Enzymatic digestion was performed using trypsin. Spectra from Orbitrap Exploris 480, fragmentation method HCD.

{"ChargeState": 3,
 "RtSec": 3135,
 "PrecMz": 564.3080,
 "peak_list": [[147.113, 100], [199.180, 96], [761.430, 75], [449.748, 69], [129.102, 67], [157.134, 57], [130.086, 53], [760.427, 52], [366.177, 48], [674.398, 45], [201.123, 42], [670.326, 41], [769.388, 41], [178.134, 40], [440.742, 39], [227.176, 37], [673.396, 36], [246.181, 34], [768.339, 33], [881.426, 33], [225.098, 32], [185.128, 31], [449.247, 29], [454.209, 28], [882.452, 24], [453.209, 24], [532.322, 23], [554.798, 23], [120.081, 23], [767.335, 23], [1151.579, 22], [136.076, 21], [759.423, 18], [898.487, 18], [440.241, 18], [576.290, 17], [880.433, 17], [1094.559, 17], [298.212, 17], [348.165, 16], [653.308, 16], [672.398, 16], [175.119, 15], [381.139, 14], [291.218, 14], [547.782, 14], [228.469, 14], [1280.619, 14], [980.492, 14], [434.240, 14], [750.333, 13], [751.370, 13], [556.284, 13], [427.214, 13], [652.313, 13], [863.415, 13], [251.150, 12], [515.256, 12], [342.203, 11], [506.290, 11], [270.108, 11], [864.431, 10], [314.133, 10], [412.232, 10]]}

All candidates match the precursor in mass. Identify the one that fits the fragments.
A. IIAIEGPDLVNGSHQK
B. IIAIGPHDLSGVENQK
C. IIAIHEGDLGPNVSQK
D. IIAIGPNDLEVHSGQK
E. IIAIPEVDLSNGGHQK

A.

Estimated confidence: 99%
Ions assigned: 129.102 [y1-H2O] | 130.086 [y1-NH3] | 147.113 [y1] | 199.180 [a2] | 227.176 [b2] | 270.108 [GPD internal] | 298.212 [b3] | 412.232 [y3] | 547.782 [y10^2] | 556.284 [y5] | 576.290 [y11^2] | 652.313 [y6-H2O] | 670.326 [y6] | 769.388 [y7] | 1094.559 [y10] | 1151.579 [y11] | 1280.619 [y12]